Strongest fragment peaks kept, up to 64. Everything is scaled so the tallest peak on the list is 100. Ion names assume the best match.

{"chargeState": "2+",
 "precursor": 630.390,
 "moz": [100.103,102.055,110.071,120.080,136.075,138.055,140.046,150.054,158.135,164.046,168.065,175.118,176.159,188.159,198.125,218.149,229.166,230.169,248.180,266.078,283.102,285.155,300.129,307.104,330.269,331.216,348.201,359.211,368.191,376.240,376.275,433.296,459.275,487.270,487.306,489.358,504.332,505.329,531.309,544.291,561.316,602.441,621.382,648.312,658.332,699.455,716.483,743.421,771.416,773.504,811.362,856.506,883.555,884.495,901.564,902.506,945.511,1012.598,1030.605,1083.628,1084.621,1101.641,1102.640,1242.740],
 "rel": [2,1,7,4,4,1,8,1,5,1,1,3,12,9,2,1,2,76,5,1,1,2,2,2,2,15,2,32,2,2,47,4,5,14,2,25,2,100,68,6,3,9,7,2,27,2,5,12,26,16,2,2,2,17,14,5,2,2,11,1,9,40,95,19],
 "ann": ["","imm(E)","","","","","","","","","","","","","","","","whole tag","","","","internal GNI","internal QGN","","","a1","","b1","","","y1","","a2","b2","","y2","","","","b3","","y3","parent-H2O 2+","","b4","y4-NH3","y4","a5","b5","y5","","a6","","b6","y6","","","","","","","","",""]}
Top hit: (tmt)-EQGNILK(tmt) - almost certain
Modifications: a TMT 6/10/11-plex tag on the N-terminus and a TMT 6/10/11-plex tag on K7; Chemical formula: C50[13C]8H100N12[15N]2O16; Calculated mass: 1258.7651 Da; Matched intensity: 45%; Bond coverage: 6 of 6

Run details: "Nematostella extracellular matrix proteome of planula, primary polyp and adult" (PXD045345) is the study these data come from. Material from Nematostella vectensis was analysed. Sample conditions: material: decellularized mesoglea (extracellular matrix). Proteolytic enzyme: trypsin. Acquisition was done on Q Exactive.